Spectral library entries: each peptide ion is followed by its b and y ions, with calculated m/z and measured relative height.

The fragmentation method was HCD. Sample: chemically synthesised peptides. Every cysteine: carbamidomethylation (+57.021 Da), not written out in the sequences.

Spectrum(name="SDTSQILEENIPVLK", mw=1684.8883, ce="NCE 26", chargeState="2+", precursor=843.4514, ions={147.113: (11, "y1"), 203.066: (6, "b2"), 260.197: (13, "y2"), 304.114: (11, "b3"), 359.265: (4, "y3"), 391.146: (5, "b4"), 456.318: (100, "y4"), 519.205: (23, "b5"), 569.402: (5, "y5"), 632.289: (26, "b6"), 648.382: (3, "y11++"), 683.445: (9, "y6"), 742.422: (3, "y13++"), 745.373: (10, "b7"), 812.488: (18, "y7"), 874.415: (3, "b8"), 941.530: (44, "y8"), 1003.458: (3, "b9"), 1054.614: (90, "y9"), 1117.501: (4, "b10"), 1167.698: (48, "y10"), 1230.585: (13, "b11"), 1295.757: (7, "y11"), 1382.789: (5, "y12"), 1539.790: (2, "b14")})

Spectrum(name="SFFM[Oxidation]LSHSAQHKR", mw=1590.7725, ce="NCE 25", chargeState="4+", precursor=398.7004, ions={175.119: (10, "y1"), 220.640: (2, "y3++"), 235.108: (13, "b2"), 303.214: (4, "y2"), 317.502: (1, "y8+++"), 355.197: (1, "y9+++"), 363.704: (7, "y6++"), 404.208: (12, "y10+++"), 432.233: (44, "y7++"), 440.273: (6, "y3"), 453.231: (100, "y11+++"), 475.749: (27, "y8++"), 502.254: (8, "y12+++"), 532.291: (64, "y9++"), 568.331: (5, "y4"), 605.809: (38, "y10++"), 639.369: (4, "y5"), 679.343: (5, "y11++"), 726.401: (7, "y6"), 863.459: (1, "y7")})

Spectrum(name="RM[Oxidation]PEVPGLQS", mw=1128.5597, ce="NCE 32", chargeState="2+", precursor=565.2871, ions={106.050: (5, "y1"), 234.108: (21, "y2"), 304.144: (5, "b2"), 347.193: (2, "y3"), 363.684: (2, "b6++"), 392.195: (5, "b7++"), 448.737: (5, "b8++"), 501.267: (31, "y5"), 530.239: (22, "b4"), 629.308: (100, "b5"), 783.382: (70, "b7"), 896.466: (50, "b8"), 1024.524: (1, "b9")})

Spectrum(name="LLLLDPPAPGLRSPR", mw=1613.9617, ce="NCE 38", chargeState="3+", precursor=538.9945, ions={175.119: (1, "y1"), 227.175: (18, "b2"), 340.259: (3, "b3"), 391.735: (3, "y7++"), 427.254: (2, "y8++"), 475.780: (16, "y9++"), 515.305: (4, "y4"), 524.307: (100, "y10++"), 782.463: (2, "y7"), 853.500: (1, "y8"), 950.553: (3, "y9")})

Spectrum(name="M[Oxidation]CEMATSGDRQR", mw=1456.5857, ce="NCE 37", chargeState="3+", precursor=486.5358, ions={175.119: (23, "y1"), 230.143: (50, "y3++"), 287.656: (5, "y4++"), 303.178: (13, "y2"), 308.073: (13, "b2"), 316.167: (7, "y5++"), 359.683: (18, "y6++"), 410.207: (39, "y7++"), 437.116: (8, "b3"), 445.726: (79, "y8++"), 459.279: (19, "y3"), 511.246: (100, "y9++"), 574.306: (1, "y4"), 575.767: (65, "y10++"), 631.327: (5, "y5"), 655.782: (32, "y11++"), 718.359: (2, "y6"), 819.407: (4, "y7"), 890.444: (3, "y8")})

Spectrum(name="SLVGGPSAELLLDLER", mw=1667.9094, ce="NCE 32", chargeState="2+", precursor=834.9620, ions={175.119: (16, "y1"), 201.123: (100, "b2"), 300.192: (11, "b3"), 304.162: (7, "y2"), 357.213: (4, "b4"), 414.235: (4, "b5"), 417.246: (36, "y3"), 532.273: (35, "y4"), 628.348: (32, "y11++"), 645.357: (46, "y5"), 656.859: (6, "y12++"), 669.357: (2, "b8"), 685.370: (2, "y13++"), 734.904: (6, "y14++"), 758.441: (48, "y6"), 798.399: (2, "b9"), 871.525: (52, "y7"), 911.483: (1, "b10"), 1000.567: (56, "y8"), 1071.604: (33, "y9"), 1158.636: (23, "y10"), 1255.689: (66, "y11"), 1312.711: (34, "y12"), 1369.732: (99, "y13"), 1468.801: (16, "y14")})

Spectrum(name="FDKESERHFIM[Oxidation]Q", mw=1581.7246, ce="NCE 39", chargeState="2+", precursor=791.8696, ions={147.076: (54, "y1"), 263.103: (23, "b2"), 294.112: (100, "y2"), 391.198: (11, "b3"), 407.196: (9, "y3"), 446.712: (2, "b7++"), 515.241: (56, "b8++"), 520.240: (46, "b4"), 588.775: (61, "b9++"), 607.272: (7, "b5"), 645.317: (13, "b10++"), 691.323: (6, "y5"), 736.315: (6, "b6"), 847.424: (9, "y6"), 892.416: (28, "b7"), 976.467: (4, "y7"), 1029.475: (28, "b8"), 1063.499: (13, "y8"), 1176.543: (21, "b9"), 1192.542: (8, "y9"), 1289.627: (6, "b10")})

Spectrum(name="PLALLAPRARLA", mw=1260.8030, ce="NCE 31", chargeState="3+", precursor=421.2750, ions={211.144: (7, "b2"), 282.181: (3, "b3"), 342.219: (2, "y6++"), 377.738: (2, "y7++"), 434.280: (7, "y8++"), 490.822: (21, "y9++"), 526.340: (100, "y10++"), 582.882: (74, "y11++")})

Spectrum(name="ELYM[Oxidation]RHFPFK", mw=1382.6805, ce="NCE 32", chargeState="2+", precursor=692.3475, ions={147.113: (38, "y1"), 243.134: (13, "b2"), 294.181: (27, "y2"), 391.234: (100, "y3"), 406.197: (5, "b3"), 423.700: (8, "b6++"), 497.234: (11, "b7++"), 538.302: (17, "y4"), 545.761: (8, "b8++"), 571.284: (11, "y8++"), 619.295: (8, "b9++"), 627.826: (6, "y9++"), 675.361: (12, "y5"), 709.334: (8, "b5"), 846.393: (20, "b6"), 993.461: (35, "b7")})